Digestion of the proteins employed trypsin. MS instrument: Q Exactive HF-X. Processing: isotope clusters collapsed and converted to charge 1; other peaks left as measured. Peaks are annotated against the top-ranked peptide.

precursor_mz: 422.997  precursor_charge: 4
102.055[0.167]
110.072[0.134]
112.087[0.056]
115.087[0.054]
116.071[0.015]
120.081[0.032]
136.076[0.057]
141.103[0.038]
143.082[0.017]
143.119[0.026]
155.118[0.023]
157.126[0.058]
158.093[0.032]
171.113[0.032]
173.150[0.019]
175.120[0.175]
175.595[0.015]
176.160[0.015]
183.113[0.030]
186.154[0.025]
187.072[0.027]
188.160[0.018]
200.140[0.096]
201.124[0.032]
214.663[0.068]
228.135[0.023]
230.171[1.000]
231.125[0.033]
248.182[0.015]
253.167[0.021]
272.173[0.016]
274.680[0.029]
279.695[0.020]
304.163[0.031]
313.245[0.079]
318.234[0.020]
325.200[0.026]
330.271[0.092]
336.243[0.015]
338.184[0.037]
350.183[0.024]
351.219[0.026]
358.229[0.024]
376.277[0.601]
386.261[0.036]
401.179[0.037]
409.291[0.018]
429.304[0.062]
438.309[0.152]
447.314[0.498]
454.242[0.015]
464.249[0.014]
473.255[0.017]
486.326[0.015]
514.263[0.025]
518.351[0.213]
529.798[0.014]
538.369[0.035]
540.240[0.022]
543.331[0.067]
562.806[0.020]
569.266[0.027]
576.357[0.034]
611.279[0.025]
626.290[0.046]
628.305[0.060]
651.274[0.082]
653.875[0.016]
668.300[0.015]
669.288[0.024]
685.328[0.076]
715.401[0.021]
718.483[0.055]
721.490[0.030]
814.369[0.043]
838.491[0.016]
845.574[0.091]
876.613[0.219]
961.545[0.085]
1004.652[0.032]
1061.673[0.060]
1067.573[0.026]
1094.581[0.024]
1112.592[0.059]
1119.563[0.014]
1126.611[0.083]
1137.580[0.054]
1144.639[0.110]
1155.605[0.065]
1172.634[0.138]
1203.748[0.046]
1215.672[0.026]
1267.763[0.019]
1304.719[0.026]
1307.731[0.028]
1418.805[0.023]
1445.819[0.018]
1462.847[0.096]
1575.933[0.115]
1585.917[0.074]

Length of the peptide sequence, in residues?
A total of 11 residues.

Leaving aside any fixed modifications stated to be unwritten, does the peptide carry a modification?
Yes. Modification(s): a TMT 6/10/11-plex tag on K8 and a TMT 6/10/11-plex tag on K11.

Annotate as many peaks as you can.
376.277,y1 +K[+229.1629]
447.314,y2 +A
518.351,y3 +A
438.309,y4^2+ +K[+229.1629]
1004.652,y5 +E
1061.673,y6 +G
228.135,b2 +NL
628.305,b5 +RED
685.328,b6 +G
814.369,b7 +E
429.304,y2-H2O
611.279,b5-NH3
668.300,b6-NH3
200.140,a2
401.179,int(RED)
514.263,int(LRED)
102.055,immonium E
112.087,immonium R-NH3
230.171,cleaved tag

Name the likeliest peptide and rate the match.
NLREDGEK[+229.1629]AAK[+229.1629]
Conf.: secure

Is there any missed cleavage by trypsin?
The peptide has 2, after R3 and K8.